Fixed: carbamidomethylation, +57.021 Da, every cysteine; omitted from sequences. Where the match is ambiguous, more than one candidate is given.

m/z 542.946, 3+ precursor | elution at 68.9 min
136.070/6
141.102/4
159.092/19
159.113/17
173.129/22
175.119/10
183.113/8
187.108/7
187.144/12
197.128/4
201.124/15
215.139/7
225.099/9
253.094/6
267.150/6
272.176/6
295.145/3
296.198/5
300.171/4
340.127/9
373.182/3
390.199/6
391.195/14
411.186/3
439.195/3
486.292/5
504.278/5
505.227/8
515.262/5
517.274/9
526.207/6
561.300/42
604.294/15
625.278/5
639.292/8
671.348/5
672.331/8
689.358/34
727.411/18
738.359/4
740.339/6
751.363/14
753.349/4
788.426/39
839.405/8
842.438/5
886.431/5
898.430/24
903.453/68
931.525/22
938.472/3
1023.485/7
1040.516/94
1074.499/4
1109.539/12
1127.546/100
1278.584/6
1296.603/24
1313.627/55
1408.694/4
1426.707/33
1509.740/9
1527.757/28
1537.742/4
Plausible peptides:
1. VTLWSHDVQGLSER, probability 99%
PTMs: none; Calculated monoisotopic mass: 1625.8162 Da; Backbone bonds with an ion: 12 of 13; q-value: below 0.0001; Neutral mass: 1625.816 Da; Order not shown by the fragments: S12-E13
Explained peaks: imm W 159.09, a2 173.13, y1 175.12, b2-H2O 183.11, int. TL-CO 187.14, int. TL-H2O 197.13, b2 201.12, int. TL 215.14, int. SH 225.10, int. HD 253.09, int. LW-CO 272.18, b3-H2O 296.20, int. LW 300.17, int. SHD 340.13, y3-H2O 373.18, y3 391.20, int. SHDV 439.20, y4 504.28, int. WSHD 526.21, y5 561.30, y6-H2O 671.35, y6-NH3 672.33, y6 689.36, y7 788.43, b7 839.41, y8-NH3 886.43, y8 903.45, b8 938.47, y9-NH3 1023.49, y9 1040.52, y10-H2O 1109.54, y10 1127.55, y11-NH3 1296.60, y11 1313.63, y12-H2O 1408.69, y12 1426.71, y13-H2O 1509.74, y13 1527.76

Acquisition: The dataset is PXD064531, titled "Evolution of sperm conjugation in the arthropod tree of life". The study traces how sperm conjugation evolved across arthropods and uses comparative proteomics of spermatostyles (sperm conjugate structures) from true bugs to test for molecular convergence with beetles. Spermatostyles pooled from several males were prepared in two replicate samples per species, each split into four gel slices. The digestion used trypsin. Mass spectrometer used: Orbitrap Fusion Lumos.